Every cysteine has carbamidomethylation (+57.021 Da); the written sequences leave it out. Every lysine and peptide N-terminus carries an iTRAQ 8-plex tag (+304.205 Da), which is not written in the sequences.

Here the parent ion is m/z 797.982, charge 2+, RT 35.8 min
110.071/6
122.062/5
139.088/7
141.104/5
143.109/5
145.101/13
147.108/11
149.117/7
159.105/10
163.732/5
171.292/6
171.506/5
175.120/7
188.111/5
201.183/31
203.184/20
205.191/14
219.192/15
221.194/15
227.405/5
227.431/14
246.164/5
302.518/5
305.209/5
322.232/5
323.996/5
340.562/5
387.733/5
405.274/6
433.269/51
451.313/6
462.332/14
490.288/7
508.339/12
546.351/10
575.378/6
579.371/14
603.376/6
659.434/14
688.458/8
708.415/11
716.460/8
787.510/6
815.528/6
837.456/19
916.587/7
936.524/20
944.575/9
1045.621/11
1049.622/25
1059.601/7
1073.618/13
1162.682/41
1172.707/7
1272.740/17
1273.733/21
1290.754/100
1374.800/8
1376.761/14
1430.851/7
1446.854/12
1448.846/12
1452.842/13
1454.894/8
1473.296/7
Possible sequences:
* QLLEDLQK, 0.80
* QLLEDIQK, 0.10
Marked peaks under the best match: 433.269: b1 | 1162.682: y7 | 1049.622: y6 | 936.524: y5 | 579.371: y2 | 659.434: b3 | 546.351: b2 | 451.313: y1 | 405.274: a1 | 305.209: whole tag

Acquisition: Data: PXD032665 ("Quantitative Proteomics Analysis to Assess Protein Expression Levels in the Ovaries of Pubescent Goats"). The sample analysed here came from Capra hircus. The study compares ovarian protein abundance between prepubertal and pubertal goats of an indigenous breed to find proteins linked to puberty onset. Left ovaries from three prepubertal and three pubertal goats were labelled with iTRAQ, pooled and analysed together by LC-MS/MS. The sample: strain: Anhui white goat; material: ovary; itraq mix: prepubertal and pubertal ovaries. The peptides result from digestion with trypsin. The instrument in this experiment was Q Exactive HF.